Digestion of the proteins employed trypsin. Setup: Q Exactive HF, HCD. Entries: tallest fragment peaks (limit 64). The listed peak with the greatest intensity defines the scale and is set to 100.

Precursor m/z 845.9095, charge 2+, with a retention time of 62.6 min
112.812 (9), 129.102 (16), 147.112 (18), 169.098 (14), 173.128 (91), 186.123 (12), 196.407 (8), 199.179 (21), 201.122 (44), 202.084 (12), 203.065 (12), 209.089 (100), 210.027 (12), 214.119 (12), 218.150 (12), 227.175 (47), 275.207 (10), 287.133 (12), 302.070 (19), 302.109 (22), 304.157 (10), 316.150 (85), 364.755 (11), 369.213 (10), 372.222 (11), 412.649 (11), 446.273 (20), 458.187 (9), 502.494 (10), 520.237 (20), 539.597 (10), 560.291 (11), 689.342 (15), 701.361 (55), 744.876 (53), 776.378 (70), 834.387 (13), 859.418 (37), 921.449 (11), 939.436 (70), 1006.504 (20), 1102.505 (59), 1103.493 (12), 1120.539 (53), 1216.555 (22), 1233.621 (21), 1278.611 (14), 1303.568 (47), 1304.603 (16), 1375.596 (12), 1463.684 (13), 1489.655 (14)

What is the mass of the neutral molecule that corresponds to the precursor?
The neutral mass is 1689.804 Da, from (m/z − 1.00728) × 2.

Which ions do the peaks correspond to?
147.112 [y1 +K]; 275.207 [y2 +K]; 1006.504 [y8]; 1120.539 [y9 +N]; 1233.621 [y10 +L]; 701.361 [y12^2+ +PA]; 744.876 [y13^2+ +S]; 203.065 [b2 +SD]; 458.187 [b5 +SPA]; 129.102 [y1-18]; 369.213 [int. SPAL]

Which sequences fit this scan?
SDSPALNFGYNSYKK
ID confidence: very high

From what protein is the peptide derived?
Small ribosomal subunit protein uS12 (rpsL, A0A3S6QM34, Liquorilactobacillus hordei), residues 19 to 33.